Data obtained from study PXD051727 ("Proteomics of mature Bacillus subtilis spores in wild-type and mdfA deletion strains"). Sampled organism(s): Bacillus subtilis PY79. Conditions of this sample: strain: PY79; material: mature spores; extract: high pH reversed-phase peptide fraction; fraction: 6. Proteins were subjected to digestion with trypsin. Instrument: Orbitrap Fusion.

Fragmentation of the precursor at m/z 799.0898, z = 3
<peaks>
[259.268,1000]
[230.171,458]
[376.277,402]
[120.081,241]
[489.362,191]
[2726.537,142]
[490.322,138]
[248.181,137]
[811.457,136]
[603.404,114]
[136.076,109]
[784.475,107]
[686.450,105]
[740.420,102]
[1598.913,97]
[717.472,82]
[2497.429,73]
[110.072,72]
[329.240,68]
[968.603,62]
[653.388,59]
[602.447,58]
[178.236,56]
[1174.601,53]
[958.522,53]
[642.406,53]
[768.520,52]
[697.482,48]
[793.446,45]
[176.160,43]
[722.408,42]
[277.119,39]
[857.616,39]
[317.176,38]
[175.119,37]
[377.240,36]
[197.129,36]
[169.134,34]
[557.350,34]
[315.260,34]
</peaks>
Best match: [TMT6plex]-FLYSAFSEFNNEDIIK[TMT6plex] 99%
Formula: C107[13C]8H169N21[15N]2O32; Calculated mass: 2394.2513 Da; Matched intensity: 47%; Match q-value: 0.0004; Protein: Uncharacterized protein YtfP (ytfP, Q795R8); Residues: 71-86; Taxon: Bacillus subtilis; Neutral mass: 2394.248 Da
Ions assigned: [(376.277, "y1+"), (489.362, "y2+"), (602.447, "y3+"), (717.472, "y4+"), (377.240, "b1+"), (490.322, "b2+"), (653.388, "b3+"), (740.420, "b4+"), (811.457, "b5+"), (958.522, "b6+"), (1174.601, "b8+"), (722.408, "b4-H2O+"), (793.446, "b5-H2O+"), (120.081, "imm. F"), (136.076, "imm. Y"), (230.171, "intact tag")]